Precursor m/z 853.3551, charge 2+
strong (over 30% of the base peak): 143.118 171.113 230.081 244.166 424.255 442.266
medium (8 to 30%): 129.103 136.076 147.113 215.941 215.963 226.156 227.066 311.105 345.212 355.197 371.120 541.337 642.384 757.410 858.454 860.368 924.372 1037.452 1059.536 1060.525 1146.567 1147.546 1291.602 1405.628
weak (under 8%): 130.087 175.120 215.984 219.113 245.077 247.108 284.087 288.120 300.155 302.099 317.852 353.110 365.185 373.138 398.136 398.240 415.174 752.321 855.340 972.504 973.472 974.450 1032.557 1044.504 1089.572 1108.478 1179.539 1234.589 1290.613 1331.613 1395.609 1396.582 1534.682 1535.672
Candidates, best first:
* YM(ox)SEAALGDANSDAM(ox)K	probable, 90%
Precursor error: -0.9 ppm
Matched intensity: 16%
Bonds covered: 9 of 15
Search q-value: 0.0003
Measured neutral mass: 1704.696 Da
Stretches of unproven order: Y1-M2, G8-D9, A10-D13, A14-M15
Assigned peaks:
- 129.103: y1-H2O
- 130.087: y1-NH3
- 136.076: imm. Y
- 147.113: y1
- 247.108: b2-CH4SO
- 311.105: b2
- 365.185: y3
- 398.136: b3
- 752.321: y7
- 860.368: y9-CH4SO
- 924.372: y9
- 1037.452: y10
- 1108.478: y11
- 1179.539: y12
- 1331.613: y14-CH4SO
- 1395.609: y14

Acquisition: The sample was obtained from Brachypodium distachyon. Sample details: material: leaf; health: healthy; extract: co-immunoprecipitation eluate, in-gel trypsin digest. Digestion: trypsin. Which instrument? Q Exactive HF. The software merged each recognised isotope cluster into one peak at charge 1.